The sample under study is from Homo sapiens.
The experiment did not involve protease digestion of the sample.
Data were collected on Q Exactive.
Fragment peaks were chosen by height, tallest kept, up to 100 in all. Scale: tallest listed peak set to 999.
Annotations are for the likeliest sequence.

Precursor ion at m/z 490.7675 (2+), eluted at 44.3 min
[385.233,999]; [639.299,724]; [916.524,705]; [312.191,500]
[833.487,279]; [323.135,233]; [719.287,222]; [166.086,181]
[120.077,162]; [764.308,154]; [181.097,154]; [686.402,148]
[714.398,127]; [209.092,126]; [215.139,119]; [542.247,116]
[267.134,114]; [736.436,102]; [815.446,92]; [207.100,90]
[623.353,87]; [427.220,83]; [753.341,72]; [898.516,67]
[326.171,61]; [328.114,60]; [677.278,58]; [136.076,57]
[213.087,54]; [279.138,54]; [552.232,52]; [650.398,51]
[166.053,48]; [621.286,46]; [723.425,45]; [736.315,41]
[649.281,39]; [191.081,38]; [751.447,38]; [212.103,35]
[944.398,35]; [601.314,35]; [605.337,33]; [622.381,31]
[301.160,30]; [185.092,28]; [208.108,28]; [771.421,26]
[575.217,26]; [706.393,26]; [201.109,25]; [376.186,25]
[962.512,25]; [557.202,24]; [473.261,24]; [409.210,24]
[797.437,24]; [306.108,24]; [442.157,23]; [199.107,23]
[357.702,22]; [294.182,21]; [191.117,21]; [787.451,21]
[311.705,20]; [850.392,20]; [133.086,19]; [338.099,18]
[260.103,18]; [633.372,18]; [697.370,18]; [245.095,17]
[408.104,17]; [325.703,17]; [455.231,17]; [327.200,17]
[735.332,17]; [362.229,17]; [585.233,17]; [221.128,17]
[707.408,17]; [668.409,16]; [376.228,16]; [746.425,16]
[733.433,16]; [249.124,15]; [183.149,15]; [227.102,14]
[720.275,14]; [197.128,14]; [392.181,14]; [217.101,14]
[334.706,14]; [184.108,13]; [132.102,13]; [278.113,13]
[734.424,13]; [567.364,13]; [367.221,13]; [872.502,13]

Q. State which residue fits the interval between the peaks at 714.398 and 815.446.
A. Subtraction gives 101.048, which matches the residue mass of threonine (T) (101.048).

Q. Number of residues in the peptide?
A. 8 residues.

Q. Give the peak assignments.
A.
y1 +F: 166.086
y2 +T: 267.134
y5 +RSL: 623.353
y6 +I: 736.436
y7 +P: 833.487
b2 +M(ox)P: 245.095
b5 +IRS: 601.314
b5(2+): 301.160
b6 +L: 714.398
b6(2+): 357.702
b7 +T: 815.446
y2-H2O: 249.124
y5-H2O: 605.337
b2-CH4SO: 181.097
b3-CH4SO: 294.182
b6-CH4SO: 650.398
b6-NH3: 697.370
b7-CH4SO: 751.447
b7-H2O: 797.437
a2: 217.101
a6: 686.402
a7: 787.451

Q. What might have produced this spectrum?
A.
1. M(ox)PIRSLTF [0.99]

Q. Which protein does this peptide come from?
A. Superkiller complex protein 8 (SKIC8, Q9GZS3), residues 191 to 198.

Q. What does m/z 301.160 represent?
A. m/z 301.160 represents b5(2+), namely the first 5 residues (MPIRS), charge 2+.